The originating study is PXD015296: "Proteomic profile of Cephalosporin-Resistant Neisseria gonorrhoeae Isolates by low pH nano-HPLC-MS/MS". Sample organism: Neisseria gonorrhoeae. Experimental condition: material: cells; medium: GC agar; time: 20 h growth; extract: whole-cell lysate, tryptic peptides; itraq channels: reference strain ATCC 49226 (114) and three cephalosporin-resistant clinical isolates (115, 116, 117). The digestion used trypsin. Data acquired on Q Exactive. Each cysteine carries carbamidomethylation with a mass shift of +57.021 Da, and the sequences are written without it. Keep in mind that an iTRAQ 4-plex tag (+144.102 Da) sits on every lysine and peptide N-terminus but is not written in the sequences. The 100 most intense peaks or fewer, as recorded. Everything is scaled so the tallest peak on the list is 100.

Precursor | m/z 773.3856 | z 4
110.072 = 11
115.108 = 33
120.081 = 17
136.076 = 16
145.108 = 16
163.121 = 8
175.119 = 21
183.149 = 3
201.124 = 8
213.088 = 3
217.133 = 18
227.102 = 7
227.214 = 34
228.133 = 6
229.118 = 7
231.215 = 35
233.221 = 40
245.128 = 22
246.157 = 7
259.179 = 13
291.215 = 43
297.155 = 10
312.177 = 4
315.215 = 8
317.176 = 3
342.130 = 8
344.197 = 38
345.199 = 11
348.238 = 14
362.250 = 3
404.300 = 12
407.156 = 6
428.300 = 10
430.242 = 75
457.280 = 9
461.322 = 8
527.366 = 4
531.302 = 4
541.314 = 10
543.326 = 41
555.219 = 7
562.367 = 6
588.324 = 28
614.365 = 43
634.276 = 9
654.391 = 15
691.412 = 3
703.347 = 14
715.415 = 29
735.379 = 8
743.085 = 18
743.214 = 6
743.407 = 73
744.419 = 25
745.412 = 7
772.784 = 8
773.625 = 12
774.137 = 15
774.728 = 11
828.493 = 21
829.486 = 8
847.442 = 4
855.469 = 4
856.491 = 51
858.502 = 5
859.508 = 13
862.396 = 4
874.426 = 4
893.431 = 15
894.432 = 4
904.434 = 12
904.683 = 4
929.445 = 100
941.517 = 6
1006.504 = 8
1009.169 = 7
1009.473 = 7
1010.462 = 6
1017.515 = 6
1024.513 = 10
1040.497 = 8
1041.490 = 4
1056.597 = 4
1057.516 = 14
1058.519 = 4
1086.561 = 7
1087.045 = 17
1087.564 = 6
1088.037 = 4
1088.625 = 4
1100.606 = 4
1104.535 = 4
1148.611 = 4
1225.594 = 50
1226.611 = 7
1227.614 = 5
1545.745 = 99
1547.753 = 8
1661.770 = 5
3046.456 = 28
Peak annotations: 929.445 -> y7, 430.242 -> b3, 743.407 -> b6, 856.491 -> b7, 1225.594 -> y10, 614.365 -> b5, 543.326 -> b4, 344.197 -> int. PFV, 115.108 -> reporter, 715.415 -> a6, 588.324 -> y4, 828.493 -> a7, 175.119 -> y1, 120.081 -> imm F, 136.076 -> imm Y, 145.108 -> cleaved tag, 703.347 -> y5, 1057.516 -> y8, 110.072 -> imm H, 345.199 -> int. PFV M+1, 297.155 -> int. PAQ, 457.280 -> int. LPFV, 315.215 -> b2, 342.130 -> int. PED, 407.156 -> int. NYE, 1058.519 -> y8 M+1, 312.177 -> y2, 1100.606 -> b9
Best candidate: GLDIAELPFVINYEM[Oxidation]PAQPEDYIHR (90%)
Modified residues: oxidation on M15
Monoisotopic mass: 3089.5290 Da
Error: -5.1 ppm
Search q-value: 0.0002
Likely co-fragmented peptide: VAIVDGQNLLDLDIETLGK/3 at m/z 772.11, with 291.215 -> y1, 348.238 -> y2, 428.300 -> b3, 461.322 -> y3, 527.366 -> b4, 562.367 -> y4, 691.412 -> y5, 941.517 -> b8